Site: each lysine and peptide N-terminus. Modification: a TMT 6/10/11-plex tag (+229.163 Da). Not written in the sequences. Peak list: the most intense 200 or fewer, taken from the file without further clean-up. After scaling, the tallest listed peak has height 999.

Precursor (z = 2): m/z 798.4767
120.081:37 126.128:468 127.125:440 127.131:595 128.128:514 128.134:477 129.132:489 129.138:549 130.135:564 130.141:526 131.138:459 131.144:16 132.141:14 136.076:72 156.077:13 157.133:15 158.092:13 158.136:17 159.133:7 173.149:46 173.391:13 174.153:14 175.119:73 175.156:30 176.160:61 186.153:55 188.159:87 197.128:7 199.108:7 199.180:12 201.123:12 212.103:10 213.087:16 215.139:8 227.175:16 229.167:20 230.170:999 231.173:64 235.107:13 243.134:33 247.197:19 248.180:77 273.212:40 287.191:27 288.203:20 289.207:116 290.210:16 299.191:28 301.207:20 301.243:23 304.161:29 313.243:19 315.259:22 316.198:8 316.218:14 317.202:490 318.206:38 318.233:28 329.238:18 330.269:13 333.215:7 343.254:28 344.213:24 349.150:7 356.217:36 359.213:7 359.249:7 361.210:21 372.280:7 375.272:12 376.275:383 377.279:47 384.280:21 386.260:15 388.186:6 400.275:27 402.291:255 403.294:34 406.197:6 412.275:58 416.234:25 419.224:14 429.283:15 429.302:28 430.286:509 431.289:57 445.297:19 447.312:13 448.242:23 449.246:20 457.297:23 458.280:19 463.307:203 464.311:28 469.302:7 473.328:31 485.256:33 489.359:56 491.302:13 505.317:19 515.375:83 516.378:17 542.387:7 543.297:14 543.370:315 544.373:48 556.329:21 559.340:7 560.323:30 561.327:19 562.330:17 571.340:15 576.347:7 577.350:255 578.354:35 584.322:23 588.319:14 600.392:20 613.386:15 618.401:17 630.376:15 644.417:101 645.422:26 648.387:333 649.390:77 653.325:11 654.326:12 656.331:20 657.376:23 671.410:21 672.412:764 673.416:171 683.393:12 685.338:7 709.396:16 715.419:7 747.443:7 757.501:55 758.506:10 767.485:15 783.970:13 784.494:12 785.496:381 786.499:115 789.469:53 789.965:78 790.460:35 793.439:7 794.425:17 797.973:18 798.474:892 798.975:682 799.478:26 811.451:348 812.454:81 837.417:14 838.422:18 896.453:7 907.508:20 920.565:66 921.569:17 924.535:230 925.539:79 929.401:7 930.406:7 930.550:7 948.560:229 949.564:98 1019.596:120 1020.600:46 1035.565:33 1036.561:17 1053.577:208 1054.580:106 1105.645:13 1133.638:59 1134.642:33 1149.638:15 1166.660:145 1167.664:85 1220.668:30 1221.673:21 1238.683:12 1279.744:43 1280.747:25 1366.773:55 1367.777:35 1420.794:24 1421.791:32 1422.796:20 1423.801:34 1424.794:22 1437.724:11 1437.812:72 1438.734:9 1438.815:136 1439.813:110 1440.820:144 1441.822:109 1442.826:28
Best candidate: SIIELYANSK
Certainty: very strong, 99%
Modified residues: only the fixed ones
Formula: C67[13C]8H124N14[15N]2O21
Precursor error: +3.3 ppm
Bond coverage: 9 of 9
Measured neutral mass: 1594.939 Da
Order not shown by the fragments: none
Identified fragments:
  376.275 y1
  463.307 y2
  577.350 y3
  648.387 y4
  811.451 y5
  924.535 y6
  1053.577 y7
  1166.660 y8
  1279.744 y9
  317.202 b1
  430.286 b2
  543.370 b3
  672.412 b4
  785.496 b5
  948.560 b6
  1019.596 b7
  1133.638 b8
  1220.668 b9
  359.249 y1-NH3
  445.297 y2-H2O
  559.340 y3-H2O
  560.323 y3-NH3
  630.376 y4-H2O
  793.439 y5-H2O
  794.425 y5-NH3
  907.508 y6-NH3
  1035.565 y7-H2O
  1149.638 y8-NH3
  412.275 b2-H2O
  767.485 b5-H2O
  930.550 b6-H2O
  289.207 a1
  402.291 a2
  515.375 a3
  644.417 a4
  757.501 a5
  920.565 a6
  1105.645 a8
  789.469 precursor-H2O(2+)
  789.965 precursor-NH3(2+)
  798.474 precursor(2+)
  199.180 int. II-CO
  215.139 int. IE-CO
  227.175 int. II
  235.107 int. YA
  243.134 int. IE
  349.150 int. YAN
  356.217 int. IIE
  388.186 int. ELY-H2O
  406.197 int. ELY
  469.302 int. IIEL
  136.076 immonium Y
  230.170 intact tag
  126.128 reporter ion
  127.125 reporter ion
  127.131 reporter ion
  128.128 reporter ion
  128.134 reporter ion
  129.132 reporter ion
  129.138 reporter ion
  130.135 reporter ion
  130.141 reporter ion
  131.138 reporter ion
  131.144 reporter ion
  132.141 reporter ion M+1
  231.173 intact tag M+1
  290.210 a1 M+1
  318.206 b1 M+1
  377.279 y1 M+1
  403.294 a2 M+1
  431.289 b2 M+1
  464.311 y2 M+1
  516.378 a3 M+1
  544.373 b3 M+1
  561.327 y3-NH3 M+1
  578.354 y3 M+1
  645.422 a4 M+1
  649.390 y4 M+1
  673.416 b4 M+1
  758.506 a5 M+1
  786.499 b5 M+1
  790.460 precursor-NH3(2+) M+1
  798.975 precursor(2+) M+1
  799.478 precursor(2+) M+2
  812.454 y5 M+1
  921.569 a6 M+1
  925.539 y6 M+1
  949.564 b6 M+1
  1020.600 b7 M+1
  1036.561 y7-H2O M+1
  1054.580 y7 M+1
  1134.642 b8 M+1
  1167.664 y8 M+1
  1221.673 b9 M+1
  1280.747 y9 M+1

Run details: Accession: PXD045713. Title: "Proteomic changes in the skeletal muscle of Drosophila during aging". Species sampled: Drosophila melanogaster. The sample: run type: fraction series; strain: w1118; material: thorax (skeletal muscle), male; mixed conditions: age 1 week and 8 weeks; fraction: 9. Protease used: trypsin. Instrument = Orbitrap Fusion; fragmentation = HCD.